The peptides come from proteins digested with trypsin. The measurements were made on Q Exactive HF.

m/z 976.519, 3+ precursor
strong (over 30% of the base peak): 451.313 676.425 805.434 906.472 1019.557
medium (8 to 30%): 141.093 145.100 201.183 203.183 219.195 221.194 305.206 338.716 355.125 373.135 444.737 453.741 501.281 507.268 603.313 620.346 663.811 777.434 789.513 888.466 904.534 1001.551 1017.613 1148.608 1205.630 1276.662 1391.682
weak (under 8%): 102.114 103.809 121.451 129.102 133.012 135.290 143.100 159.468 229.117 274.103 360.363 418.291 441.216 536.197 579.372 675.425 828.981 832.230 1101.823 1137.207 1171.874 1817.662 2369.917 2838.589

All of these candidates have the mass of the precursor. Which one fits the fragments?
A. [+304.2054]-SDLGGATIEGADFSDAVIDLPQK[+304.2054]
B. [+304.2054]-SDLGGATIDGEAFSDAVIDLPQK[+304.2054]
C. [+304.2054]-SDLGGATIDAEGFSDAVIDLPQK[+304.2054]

Option A. The b and y ions that match come to 16 for A, 13 for B and 14 for C.

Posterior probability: 99%
Explained peaks: int. DL = 229.12, int. SDA = 274.10, y_3²⁺ = 338.72, int. EGAD = 373.14, y_1 = 451.31, b_2 = 507.27, y_2 = 579.37, b_3 = 620.35, y_3 = 676.43, a_6 = 777.43, y_4 = 789.51, b_6 = 805.43, b_7-H2O = 888.47, y_5 = 904.53, b_7 = 906.47, b_8-H2O = 1001.55, y_6 = 1017.61, b_8 = 1019.56, b_9 = 1148.61, b_10 = 1205.63, b_11 = 1276.66, b_12 = 1391.68